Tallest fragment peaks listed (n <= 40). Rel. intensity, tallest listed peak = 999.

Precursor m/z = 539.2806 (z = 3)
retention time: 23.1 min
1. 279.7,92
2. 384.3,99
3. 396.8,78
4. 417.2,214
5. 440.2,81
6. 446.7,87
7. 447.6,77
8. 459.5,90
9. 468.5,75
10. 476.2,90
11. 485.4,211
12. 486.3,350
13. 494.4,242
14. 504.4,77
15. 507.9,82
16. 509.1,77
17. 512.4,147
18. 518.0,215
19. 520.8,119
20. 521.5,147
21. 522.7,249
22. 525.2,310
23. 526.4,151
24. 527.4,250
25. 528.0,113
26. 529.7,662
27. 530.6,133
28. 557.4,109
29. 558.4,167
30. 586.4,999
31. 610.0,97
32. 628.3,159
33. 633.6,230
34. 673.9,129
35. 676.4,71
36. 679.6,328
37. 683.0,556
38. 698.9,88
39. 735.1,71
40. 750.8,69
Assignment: SGNWTVGIQDPKASR (probable, 90%)
Precursor mass error: +5.3 ppm
Intensity explained: 38%
Cleavages seen: 4 of 14
Protein: FAD:protein FMN transferase (apbE1, F9UMN9)
Measured neutral mass: 1614.820 Da
Stretches of unproven order: S1-N3, T5-V6, G7-D10, P11-R15
Peaks accounted for: [(558.4, "y5"), (279.7, "y5^2"), (486.3, "y9^2"), (586.4, "y11^2"), (679.6, "y12^2"), (529.7, "b10^2"), (628.3, "b6-NH3"), (520.8, "b10-H2O^2")]

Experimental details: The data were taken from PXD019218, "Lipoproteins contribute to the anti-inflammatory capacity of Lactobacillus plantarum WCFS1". The specimen is from Lactiplantibacillus plantarum WCFS1. Sample conditions: strain: WCFS1; material: culture supernatant proteins; medium: chemically defined medium; extract: TCA precipitation, SDS-PAGE gel slices; genotype: lgt deletion mutant; fraction: gel slice 5. The proteins were cleaved with trypsin. MS2 spectra: CID, acquired on LTQ Orbitrap. Low-resolution MS/MS; allow 0.5 m/z on fragment masses.